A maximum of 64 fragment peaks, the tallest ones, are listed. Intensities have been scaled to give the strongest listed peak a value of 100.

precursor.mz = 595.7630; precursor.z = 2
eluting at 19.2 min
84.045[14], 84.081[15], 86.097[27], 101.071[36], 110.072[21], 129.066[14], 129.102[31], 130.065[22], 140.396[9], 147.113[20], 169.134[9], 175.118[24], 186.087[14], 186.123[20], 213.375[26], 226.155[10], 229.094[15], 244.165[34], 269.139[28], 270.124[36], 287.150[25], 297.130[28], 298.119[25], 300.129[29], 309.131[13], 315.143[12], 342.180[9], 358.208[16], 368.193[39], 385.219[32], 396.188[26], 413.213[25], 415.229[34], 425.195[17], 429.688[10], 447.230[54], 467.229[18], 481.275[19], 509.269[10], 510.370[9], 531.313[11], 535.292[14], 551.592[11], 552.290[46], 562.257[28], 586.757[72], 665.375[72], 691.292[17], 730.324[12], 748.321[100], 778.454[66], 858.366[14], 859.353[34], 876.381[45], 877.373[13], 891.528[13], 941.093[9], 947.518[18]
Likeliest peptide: QWQGEDGNTR
Probability correct: 99%
Other possibilities: none
Mods: none
Chemical formula: C48H71N17O19
Calculated monoisotopic mass: 1189.5112 Da
Mass error: +0.2 ppm
Matched intensity: 35%
Backbone bonds with an ion: 5 of 9
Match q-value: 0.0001
Residues the ladder does not order: Q1-W2, G4-E5, G7-T9
Peak identities:
175.118	y1
447.230	y4
562.257	y5
748.321	y7
876.381	y8
315.143	b2
858.366	y8-H2O
859.353	y8-NH3
429.688	y8-H2O^2
298.119	b2-NH3
425.195	b3-H2O
101.071	a1
287.150	a2
586.757	precursor-H2O^2
84.045	imm. E-H2O

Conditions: Organism: Maribacter sp. MAR_2009_72. Sample details: strain: MAR_2009_72 (DSM 29384); material: cells; medium: HaHa_100V with 0.3 g/L casamino acids; treatment: galactose; dose: 2 g/L; time: harvest at OD600 0.25. Proteins were digested with trypsin. Instrument: Q Exactive HF, HCD.